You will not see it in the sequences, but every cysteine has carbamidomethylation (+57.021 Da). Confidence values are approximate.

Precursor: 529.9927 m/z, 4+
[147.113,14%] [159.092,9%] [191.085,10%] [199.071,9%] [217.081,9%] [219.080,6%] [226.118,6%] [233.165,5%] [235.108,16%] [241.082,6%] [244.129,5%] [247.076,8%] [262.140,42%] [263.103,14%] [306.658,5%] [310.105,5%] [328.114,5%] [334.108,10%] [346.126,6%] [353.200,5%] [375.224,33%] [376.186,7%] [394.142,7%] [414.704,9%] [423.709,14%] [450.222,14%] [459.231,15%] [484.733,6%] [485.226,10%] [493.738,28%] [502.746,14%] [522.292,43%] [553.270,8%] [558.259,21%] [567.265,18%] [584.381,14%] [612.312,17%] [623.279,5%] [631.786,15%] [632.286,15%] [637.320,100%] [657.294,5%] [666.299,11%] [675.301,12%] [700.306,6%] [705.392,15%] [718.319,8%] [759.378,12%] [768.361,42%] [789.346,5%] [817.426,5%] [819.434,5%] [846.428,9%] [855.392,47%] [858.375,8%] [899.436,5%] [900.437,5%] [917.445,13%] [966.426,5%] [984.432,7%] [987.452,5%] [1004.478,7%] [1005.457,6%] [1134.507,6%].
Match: KATSSHFSASEESMDFLDK
Chance of being right: 99%
Other contenders: none
Modifications: none
Elemental formula: C90H137N23O34S
Calculated monoisotopic mass: 2115.9419 Da
Mass error: -0.1 ppm
Bonds covered: 13 of 18
Organism: Homo sapiens
Assigned peaks: y_1 (147.113) | internal SM-CO (191.085) | internal SE-H2O (199.071) | internal SE (217.081) | internal SM (219.080) | internal FS (235.108) | y_2-H2O (244.129) | internal MD (247.076) | y_2 (262.140) | internal DF (263.103) | b_6^2 (306.658) | internal SEE-H2O (328.114) | internal SMD (334.108) | internal SEE (346.126) | y_3 (375.224) | internal DFL (376.186) | internal MDF (394.142) | b_8-H2O^2 (414.704) | b_8^2 (423.709) | b_9-H2O^2 (450.222) | b_9^2 (459.231) | b_10-H2O^2 (493.738) | b_10^2 (502.746) | y_4 (522.292) | b_11-H2O^2 (558.259) | b_11^2 (567.265) | b_6 (612.312) | b_12-NH3^2 (623.279) | b_12^2 (631.786) | b_12^2 M+1 (632.286) | y_5 (637.320) | b_13-H2O^2 (666.299) | b_13^2 (675.301) | b_7 (759.378) | y_6 (768.361) | y_7 (855.392) | b_9-H2O (899.436) | b_9-H2O M+1 (900.437) | b_9 (917.445) | y_8-H2O (966.426) | y_8 (984.432) | b_10-NH3 (987.452) | b_10 (1004.478)

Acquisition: Sampled organism(s): Homo sapiens. The enzyme used for digestion was trypsin. Peptides were fragmented with HCD.